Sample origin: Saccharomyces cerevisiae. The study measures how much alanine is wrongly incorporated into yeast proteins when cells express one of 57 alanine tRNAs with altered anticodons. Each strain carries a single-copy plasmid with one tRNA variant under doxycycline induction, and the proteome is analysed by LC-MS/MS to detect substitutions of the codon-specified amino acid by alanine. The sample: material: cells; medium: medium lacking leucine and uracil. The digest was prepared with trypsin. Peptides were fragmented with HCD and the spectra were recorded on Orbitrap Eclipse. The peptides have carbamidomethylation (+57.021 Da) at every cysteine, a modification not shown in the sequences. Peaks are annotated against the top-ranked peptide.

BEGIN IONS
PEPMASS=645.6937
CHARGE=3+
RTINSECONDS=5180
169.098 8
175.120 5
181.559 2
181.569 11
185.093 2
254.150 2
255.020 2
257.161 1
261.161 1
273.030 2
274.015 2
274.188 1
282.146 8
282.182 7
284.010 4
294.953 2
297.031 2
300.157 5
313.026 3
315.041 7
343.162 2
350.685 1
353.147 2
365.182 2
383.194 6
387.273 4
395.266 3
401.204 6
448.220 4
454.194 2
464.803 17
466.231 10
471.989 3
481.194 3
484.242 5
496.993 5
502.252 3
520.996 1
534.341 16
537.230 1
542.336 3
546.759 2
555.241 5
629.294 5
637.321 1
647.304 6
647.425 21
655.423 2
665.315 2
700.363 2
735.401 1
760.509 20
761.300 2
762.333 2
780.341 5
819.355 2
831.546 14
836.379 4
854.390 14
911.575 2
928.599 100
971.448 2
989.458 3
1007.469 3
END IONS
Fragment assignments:
| m/z | ion |
|---|---|
| 175.120 | y1 |
| 274.188 | y2 |
| 387.273 | y3 |
| 534.341 | y4 |
| 647.425 | y5 |
| 760.509 | y6 |
| 831.546 | y7 |
| 928.599 | y8 |
| 464.803 | y8(2+) |
| 300.157 | b2 |
| 401.204 | b3 |
| 502.252 | b4 |
| 665.315 | b5 |
| 780.341 | b6 |
| 1007.469 | b8 |
| 257.161 | y2-NH3 |
| 911.575 | y8-NH3 |
| 282.146 | b2-H2O |
| 383.194 | b3-H2O |
| 484.242 | b4-H2O |
| 647.304 | b5-H2O |
| 762.333 | b6-H2O |
| 819.355 | b7-H2O |
| 989.458 | b8-H2O |
| 637.321 | a5 |
| 169.098 | int PA |
| 261.161 | int LF |
| 282.182 | int PAL |
| 343.162 | int DGK(ac) |
| 395.266 | int PALL |
| 481.194 | int TTYD |
| 542.336 | int PALLF |
| 655.423 | int PALLFI |
Peptide call: EK(ac)TTYDGK(ac)PALLFIVR, very likely
Modifications: acetylation on K2 and acetylation on K8
Chemical formula: C90H143N21O26
Calculated monoisotopic mass: 1934.0513 Da
Mass error: +4.1 ppm
Bonds covered: 13 of 15
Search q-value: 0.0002
Species: Saccharomyces cerevisiae
Precursor neutral mass: 1934.059 Da